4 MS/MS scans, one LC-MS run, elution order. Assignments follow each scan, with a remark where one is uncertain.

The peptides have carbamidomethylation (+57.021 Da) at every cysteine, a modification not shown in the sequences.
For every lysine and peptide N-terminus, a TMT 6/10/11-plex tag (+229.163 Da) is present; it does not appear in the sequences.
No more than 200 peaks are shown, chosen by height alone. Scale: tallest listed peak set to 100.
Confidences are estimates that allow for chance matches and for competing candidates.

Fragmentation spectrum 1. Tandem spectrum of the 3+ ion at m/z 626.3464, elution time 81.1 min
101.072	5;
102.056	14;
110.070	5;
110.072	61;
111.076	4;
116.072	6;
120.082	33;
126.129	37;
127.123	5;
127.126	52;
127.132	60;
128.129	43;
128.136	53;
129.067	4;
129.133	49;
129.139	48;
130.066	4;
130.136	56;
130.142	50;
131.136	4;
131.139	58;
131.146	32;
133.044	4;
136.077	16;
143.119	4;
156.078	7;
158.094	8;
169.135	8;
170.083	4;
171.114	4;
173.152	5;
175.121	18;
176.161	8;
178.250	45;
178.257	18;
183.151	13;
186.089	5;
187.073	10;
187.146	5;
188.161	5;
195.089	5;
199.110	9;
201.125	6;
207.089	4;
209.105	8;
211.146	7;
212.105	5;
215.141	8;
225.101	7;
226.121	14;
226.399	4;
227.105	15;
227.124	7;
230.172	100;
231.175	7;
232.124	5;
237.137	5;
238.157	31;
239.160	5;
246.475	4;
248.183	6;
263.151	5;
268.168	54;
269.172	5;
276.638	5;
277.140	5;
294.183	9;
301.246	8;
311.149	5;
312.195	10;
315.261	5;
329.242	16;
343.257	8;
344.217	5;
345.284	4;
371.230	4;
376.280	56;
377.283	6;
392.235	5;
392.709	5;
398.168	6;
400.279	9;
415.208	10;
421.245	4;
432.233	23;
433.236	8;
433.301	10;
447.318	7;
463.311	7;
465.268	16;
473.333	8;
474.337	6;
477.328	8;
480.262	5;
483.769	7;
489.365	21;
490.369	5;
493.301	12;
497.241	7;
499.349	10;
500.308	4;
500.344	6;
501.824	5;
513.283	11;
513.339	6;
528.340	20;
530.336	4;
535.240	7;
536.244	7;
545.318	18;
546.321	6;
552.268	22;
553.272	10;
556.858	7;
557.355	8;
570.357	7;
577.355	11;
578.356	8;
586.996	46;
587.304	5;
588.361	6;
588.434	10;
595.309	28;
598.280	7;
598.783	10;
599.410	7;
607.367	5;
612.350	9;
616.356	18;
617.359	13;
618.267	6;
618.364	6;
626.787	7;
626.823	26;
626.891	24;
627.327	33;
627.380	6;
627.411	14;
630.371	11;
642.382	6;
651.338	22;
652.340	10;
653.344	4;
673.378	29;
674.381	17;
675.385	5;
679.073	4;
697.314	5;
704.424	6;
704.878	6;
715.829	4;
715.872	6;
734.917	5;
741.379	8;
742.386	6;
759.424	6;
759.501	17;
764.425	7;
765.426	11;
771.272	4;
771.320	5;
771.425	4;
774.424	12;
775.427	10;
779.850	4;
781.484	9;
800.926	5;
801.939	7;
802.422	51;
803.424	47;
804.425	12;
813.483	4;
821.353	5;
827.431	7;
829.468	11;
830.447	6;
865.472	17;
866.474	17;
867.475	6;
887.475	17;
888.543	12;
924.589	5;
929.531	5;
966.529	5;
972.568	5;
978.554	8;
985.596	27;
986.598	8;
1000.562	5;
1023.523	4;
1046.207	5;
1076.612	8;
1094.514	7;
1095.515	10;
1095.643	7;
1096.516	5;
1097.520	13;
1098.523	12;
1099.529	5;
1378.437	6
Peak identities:
m/z 175.121: y1
m/z 415.208: y3
m/z 552.268: y4
m/z 276.638: y4^2
m/z 651.338: y5
m/z 764.425: y6
m/z 865.472: y7
m/z 978.554: y8
m/z 432.233: b2
m/z 545.318: b3
m/z 616.356: b4
m/z 673.378: b5
m/z 802.422: b6
m/z 158.094: y1-NH3
m/z 311.149: y2-NH3
m/z 156.078: y2-NH3^2
m/z 535.240: y4-NH3
m/z 588.361: a4
m/z 774.424: a6
m/z 294.183: PLT-H2O internal
m/z 312.195: PLT internal
m/z 102.056: imm. E
m/z 110.072: imm. H
m/z 230.172: intact tag
m/z 126.129: reporter
m/z 127.123: reporter
m/z 127.126: reporter
m/z 127.132: reporter
m/z 128.129: reporter
m/z 128.136: reporter
m/z 129.133: reporter
m/z 129.139: reporter
m/z 130.136: reporter
m/z 130.142: reporter
m/z 131.136: reporter
m/z 131.139: reporter
m/z 131.146: reporter
m/z 111.076: imm. H M+1
m/z 231.175: intact tag M+1
m/z 433.236: b2 M+1
m/z 546.321: b3 M+1
m/z 553.272: y4 M+1
m/z 617.359: b4 M+1
m/z 618.364: b4 M+2
m/z 652.340: y5 M+1
m/z 653.344: y5 M+2
m/z 674.381: b5 M+1
m/z 675.385: b5 M+2
m/z 775.427: a6 M+1
m/z 803.424: b6 M+1
m/z 804.425: b6 M+2
m/z 866.474: y7 M+1
m/z 867.475: y7 M+2
Best hit: SDLAGEPLTLVHSH(ox)R
ID confidence: 0.70

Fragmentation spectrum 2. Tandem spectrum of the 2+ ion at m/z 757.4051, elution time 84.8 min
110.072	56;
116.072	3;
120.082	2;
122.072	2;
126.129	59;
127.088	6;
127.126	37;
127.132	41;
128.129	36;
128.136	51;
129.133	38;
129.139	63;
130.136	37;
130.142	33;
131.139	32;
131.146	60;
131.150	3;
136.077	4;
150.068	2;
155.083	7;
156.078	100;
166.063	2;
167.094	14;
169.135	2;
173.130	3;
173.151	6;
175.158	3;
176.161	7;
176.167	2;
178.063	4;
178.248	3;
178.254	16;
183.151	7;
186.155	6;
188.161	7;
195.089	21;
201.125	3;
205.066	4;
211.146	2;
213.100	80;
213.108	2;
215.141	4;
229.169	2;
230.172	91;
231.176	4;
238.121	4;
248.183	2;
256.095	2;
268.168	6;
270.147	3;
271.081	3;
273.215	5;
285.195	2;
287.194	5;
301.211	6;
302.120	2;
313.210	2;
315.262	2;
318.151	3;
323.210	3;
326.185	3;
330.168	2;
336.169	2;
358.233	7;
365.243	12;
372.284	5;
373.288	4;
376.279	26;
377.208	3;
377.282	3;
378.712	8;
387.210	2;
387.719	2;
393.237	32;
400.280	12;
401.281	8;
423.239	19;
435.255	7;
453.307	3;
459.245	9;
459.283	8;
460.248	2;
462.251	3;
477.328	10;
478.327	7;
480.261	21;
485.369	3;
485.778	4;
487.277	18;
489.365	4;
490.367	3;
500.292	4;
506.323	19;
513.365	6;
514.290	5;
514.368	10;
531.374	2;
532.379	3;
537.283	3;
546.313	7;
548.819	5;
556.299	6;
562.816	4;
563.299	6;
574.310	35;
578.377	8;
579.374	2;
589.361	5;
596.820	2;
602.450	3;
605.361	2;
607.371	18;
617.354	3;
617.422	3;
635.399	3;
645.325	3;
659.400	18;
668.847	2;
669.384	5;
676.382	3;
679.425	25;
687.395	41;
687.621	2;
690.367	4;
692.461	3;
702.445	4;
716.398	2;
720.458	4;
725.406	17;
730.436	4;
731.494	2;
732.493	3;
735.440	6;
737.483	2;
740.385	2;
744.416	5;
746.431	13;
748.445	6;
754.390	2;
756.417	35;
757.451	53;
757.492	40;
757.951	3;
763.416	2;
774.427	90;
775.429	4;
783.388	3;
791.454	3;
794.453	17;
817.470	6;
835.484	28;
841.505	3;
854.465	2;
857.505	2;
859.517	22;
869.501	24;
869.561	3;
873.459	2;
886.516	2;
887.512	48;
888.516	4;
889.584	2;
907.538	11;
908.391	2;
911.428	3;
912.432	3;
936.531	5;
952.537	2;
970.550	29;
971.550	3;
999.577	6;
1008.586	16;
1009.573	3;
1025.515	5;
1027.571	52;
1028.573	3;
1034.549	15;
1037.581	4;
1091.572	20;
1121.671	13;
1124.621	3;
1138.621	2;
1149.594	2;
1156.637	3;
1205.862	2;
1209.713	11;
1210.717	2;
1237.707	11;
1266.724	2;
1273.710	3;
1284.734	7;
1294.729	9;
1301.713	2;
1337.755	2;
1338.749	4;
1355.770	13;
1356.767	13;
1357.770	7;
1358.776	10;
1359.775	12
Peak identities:
m/z 156.078: y1
m/z 213.100: y2
m/z 326.185: y3
m/z 423.239: y4
m/z 480.261: y5
m/z 740.385: y7
m/z 301.211: b1
m/z 358.233: b2
m/z 487.277: b3
m/z 574.310: b4
m/z 687.395: b5
m/z 774.427: b6
m/z 887.512: b7
m/z 1034.549: b8
m/z 1091.572: b9
m/z 1301.713: b11
m/z 195.089: y2-H2O
m/z 563.299: y6-CH4SO
m/z 676.382: y7-CH4SO
m/z 763.416: y8-CH4SO
m/z 1149.594: y12-CH4SO
m/z 556.299: b4-H2O
m/z 669.384: b5-H2O
m/z 869.501: b7-H2O
m/z 970.550: b8-CH4SO
m/z 1027.571: b9-CH4SO
m/z 1124.621: b10-CH4SO
m/z 1237.707: b11-CH4SO
m/z 1294.729: b12-CH4SO
m/z 273.215: a1
m/z 459.283: a3
m/z 546.313: a4
m/z 659.400: a5
m/z 746.431: a6
m/z 859.517: a7
m/z 1273.710: a11
m/z 725.406: prec-CH4SO^2
m/z 127.088: GP-CO internal
m/z 155.083: GP internal
m/z 173.130: SL-CO internal
m/z 183.151: PL-CO internal
m/z 201.125: SL internal
m/z 205.066: M(ox)G internal
m/z 211.146: PL internal
m/z 268.168: GPL internal
m/z 302.120: M(ox)GP internal
m/z 318.151: LM(ox)G internal
m/z 330.168: ESL internal
m/z 110.072: imm. H
m/z 230.172: intact tag
m/z 126.129: reporter
m/z 127.126: reporter
m/z 127.132: reporter
m/z 128.129: reporter
m/z 128.136: reporter
m/z 129.133: reporter
m/z 129.139: reporter
m/z 130.136: reporter
m/z 130.142: reporter
m/z 131.139: reporter
m/z 131.146: reporter
m/z 131.150: reporter
m/z 231.176: intact tag M+1
m/z 775.429: b6 M+1
m/z 888.516: b7 M+1
m/z 971.550: b8-CH4SO M+1
m/z 1028.573: b9-CH4SO M+1
Best hit: AGESLSLM(ox)GPLGH
ID confidence: 0.99
Share of listed intensity explained: 63%; Cleavages seen: 12 of 12; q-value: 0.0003; Cleavage: one end was not made by the enzyme

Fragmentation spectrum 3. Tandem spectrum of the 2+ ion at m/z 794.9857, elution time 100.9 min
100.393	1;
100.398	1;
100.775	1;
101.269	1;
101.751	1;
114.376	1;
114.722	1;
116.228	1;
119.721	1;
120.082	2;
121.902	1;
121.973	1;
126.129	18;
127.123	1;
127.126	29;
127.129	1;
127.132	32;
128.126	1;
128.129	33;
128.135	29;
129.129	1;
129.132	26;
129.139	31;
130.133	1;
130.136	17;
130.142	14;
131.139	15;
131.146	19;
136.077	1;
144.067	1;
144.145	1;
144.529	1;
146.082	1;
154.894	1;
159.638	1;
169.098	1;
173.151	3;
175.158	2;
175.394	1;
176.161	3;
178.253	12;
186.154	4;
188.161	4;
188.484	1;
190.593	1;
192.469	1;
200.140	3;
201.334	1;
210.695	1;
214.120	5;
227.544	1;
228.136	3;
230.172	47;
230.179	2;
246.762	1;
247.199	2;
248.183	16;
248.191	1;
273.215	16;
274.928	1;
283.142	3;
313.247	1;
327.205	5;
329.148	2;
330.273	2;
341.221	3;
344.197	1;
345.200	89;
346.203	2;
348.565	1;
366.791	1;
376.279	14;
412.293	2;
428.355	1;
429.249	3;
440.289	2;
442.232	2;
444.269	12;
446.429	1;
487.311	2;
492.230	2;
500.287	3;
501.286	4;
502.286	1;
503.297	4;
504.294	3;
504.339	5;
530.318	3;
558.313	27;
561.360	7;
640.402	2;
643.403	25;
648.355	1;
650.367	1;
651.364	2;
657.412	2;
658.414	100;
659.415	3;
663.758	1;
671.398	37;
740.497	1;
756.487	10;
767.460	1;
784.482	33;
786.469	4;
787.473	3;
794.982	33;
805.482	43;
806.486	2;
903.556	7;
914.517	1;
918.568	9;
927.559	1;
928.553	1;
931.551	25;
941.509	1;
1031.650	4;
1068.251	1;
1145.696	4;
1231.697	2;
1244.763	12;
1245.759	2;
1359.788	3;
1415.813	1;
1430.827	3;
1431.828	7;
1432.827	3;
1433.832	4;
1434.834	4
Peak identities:
m/z 376.279: y1
m/z 504.339: y2
m/z 561.360: y3
m/z 658.414: y4
m/z 805.482: y5
m/z 918.568: y6
m/z 1031.650: y7
m/z 1145.696: y8
m/z 1244.763: y9
m/z 345.200: b1
m/z 444.269: b2
m/z 558.313: b3
m/z 671.398: b4
m/z 784.482: b5
m/z 931.551: b6
m/z 487.311: y2-NH3
m/z 640.402: y4-H2O
m/z 767.460: b5-NH3
m/z 914.517: b6-NH3
m/z 530.318: a3
m/z 643.403: a4
m/z 756.487: a5
m/z 903.556: a6
m/z 786.469: prec-NH3^2
m/z 794.982: prec^2
m/z 200.140: NL-CO internal
m/z 214.120: VN internal
m/z 228.136: NL internal
m/z 283.142: PGQ internal
m/z 327.205: VNL internal
m/z 341.221: NLI internal
m/z 440.289: VNLI internal
m/z 120.082: imm. F
m/z 230.172: intact tag
m/z 126.129: reporter
m/z 127.123: reporter
m/z 127.126: reporter
m/z 127.129: reporter
m/z 127.132: reporter
m/z 128.126: reporter
m/z 128.129: reporter
m/z 128.135: reporter
m/z 129.129: reporter
m/z 129.132: reporter
m/z 129.139: reporter
m/z 130.133: reporter
m/z 130.136: reporter
m/z 130.142: reporter
m/z 131.139: reporter
m/z 131.146: reporter
m/z 346.203: b1 M+1
m/z 659.415: y4 M+1
m/z 806.486: y5 M+1
m/z 1245.759: y9 M+1
Best hit: N(deam)VNLIFPGQK
ID confidence: 0.99
Share of listed intensity explained: 84%; Cleavages seen: 9 of 9; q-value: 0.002

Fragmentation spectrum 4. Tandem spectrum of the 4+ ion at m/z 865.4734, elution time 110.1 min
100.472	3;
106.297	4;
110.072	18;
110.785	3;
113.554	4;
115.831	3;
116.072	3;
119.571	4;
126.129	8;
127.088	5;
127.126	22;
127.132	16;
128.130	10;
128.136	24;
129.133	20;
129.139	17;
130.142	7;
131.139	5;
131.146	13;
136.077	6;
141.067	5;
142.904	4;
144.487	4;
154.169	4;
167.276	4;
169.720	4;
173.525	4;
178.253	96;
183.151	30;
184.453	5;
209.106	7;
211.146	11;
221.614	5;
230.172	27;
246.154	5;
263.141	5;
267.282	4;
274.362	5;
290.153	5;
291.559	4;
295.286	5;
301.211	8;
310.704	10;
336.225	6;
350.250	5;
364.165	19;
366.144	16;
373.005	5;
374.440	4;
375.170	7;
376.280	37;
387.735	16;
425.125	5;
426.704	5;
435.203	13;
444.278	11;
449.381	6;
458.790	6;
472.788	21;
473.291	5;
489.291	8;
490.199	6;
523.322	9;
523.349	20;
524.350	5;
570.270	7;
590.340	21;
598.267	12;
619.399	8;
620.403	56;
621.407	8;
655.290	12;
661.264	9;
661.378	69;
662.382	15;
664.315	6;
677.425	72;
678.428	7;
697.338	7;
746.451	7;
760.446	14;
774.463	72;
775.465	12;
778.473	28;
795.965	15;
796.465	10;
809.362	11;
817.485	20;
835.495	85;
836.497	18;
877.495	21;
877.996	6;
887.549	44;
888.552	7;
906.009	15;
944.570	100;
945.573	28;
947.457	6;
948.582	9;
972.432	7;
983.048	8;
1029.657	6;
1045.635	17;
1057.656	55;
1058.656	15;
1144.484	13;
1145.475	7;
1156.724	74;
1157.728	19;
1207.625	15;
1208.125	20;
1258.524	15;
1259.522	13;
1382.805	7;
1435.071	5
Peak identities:
m/z 376.280: y1
m/z 523.349: y2
m/z 620.403: y3
m/z 310.704: y3^2
m/z 677.425: y4
m/z 778.473: y5
m/z 835.495: y6
m/z 948.582: y7
m/z 1045.635: y8
m/z 523.322: y8^2
m/z 301.211: b1
m/z 489.291: b3
m/z 590.340: b4
m/z 661.378: b5
m/z 774.463: b6
m/z 887.549: b7
m/z 944.570: b8
m/z 1057.656: b9
m/z 1156.724: b10
m/z 760.446: b13^2
m/z 795.965: b14^2
m/z 877.495: b15^2
m/z 906.009: b16^2
m/z 983.048: b18^2
m/z 1207.625: b22^2
m/z 817.485: y6-H2O
m/z 1029.657: a9
m/z 183.151: PI-CO internal
m/z 209.106: HA internal
m/z 211.146: PI internal
m/z 364.165: PEH internal
m/z 375.170: YGPG internal
m/z 435.203: PEHA internal
m/z 490.199: PGYGD internal
m/z 598.267: PEHAY internal
m/z 655.290: PEHAYG internal
m/z 110.072: imm. H
m/z 136.077: imm. Y
m/z 230.172: intact tag
m/z 126.129: reporter
m/z 127.126: reporter
m/z 127.132: reporter
m/z 128.130: reporter
m/z 128.136: reporter
m/z 129.133: reporter
m/z 129.139: reporter
m/z 130.142: reporter
m/z 131.139: reporter
m/z 131.146: reporter
m/z 524.350: y2 M+1
m/z 621.407: y3 M+1
m/z 662.382: b5 M+1
m/z 678.428: y4 M+1
m/z 775.465: b6 M+1
m/z 796.465: b14^2 M+1
m/z 836.497: y6 M+1
m/z 877.996: b15^2 M+1
m/z 888.552: b7 M+1
m/z 945.573: b8 M+1
m/z 1058.656: b9 M+1
m/z 1157.728: b10 M+1
m/z 1208.125: b22^2 M+1
Best hit: ASTTALLGIVPEHAYGPGYGDNPIGTGPFK
ID confidence: 0.99
Share of listed intensity explained: 76%; Cleavages seen: 22 of 29; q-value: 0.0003; Cleavage: one end was not made by the enzyme

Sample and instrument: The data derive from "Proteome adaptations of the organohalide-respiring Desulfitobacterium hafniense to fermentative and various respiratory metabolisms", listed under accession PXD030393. Derived from Desulfitobacterium hafniense DCB-2. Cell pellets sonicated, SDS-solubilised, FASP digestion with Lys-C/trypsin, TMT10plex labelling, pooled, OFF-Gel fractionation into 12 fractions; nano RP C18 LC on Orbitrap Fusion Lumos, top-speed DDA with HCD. Experimental condition: strain: DCB-2; material: cells; extract: OFF-Gel peptide fraction; fraction: 05. The sample was digested using trypsin. MS2 spectra: HCD, acquired on Orbitrap Fusion Lumos.